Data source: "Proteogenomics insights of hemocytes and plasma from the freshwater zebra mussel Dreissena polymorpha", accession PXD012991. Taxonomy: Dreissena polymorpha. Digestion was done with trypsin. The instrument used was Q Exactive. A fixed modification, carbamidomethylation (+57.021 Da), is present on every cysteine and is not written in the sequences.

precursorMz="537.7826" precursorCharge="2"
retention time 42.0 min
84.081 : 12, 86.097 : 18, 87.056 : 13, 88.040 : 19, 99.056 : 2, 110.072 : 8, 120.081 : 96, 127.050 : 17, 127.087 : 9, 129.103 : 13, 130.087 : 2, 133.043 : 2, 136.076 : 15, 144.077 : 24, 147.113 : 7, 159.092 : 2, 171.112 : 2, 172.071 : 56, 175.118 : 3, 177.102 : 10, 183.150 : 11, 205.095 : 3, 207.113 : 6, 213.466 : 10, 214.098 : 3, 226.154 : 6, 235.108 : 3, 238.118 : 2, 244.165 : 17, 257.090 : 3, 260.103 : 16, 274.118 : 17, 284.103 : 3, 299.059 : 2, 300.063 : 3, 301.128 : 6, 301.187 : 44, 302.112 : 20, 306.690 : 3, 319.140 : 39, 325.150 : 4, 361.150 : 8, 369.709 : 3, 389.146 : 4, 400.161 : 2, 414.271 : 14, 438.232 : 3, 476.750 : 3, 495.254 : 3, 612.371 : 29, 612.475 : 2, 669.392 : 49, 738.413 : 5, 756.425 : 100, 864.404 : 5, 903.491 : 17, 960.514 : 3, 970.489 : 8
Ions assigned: imm. K-NH3 at 84.081, imm. L/I at 86.097, a1 at 87.056, imm. F at 120.081, y1-H2O at 129.103, y1-NH3 at 130.087, a2 at 144.077, y1 at 147.113, internal-LG at 171.112, b2 at 172.071, internal-GF-CO at 177.102, internal-GF at 205.095, internal-FS-CO at 207.113, y2-H2O at 226.154, internal-FS at 235.108, y2 at 244.165, b3-H2O at 301.128, y3 at 301.187, b3-NH3 at 302.112, y6(2+) at 306.690, b3 at 319.140, y8-H2O(2+) at 369.709, b4-NH3 at 389.146, y4 at 414.271, y6 at 612.371, y7 at 669.392, y8-H2O at 738.413, y8 at 756.425, y9 at 903.491, y10 at 960.514
Call: NGFSGPTLGPK, 99%
Modified residues: none
Elemental formula: C48H75N13O15
Monoisotopic mass: 1073.5506 Da
Share of listed intensity explained: 77%
Bond coverage: 9 of 10
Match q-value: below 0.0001
Protein match: Transgelin (DPMN_103316, A0A9D4H5V8)
Residues whose order the peaks leave open: P6-T7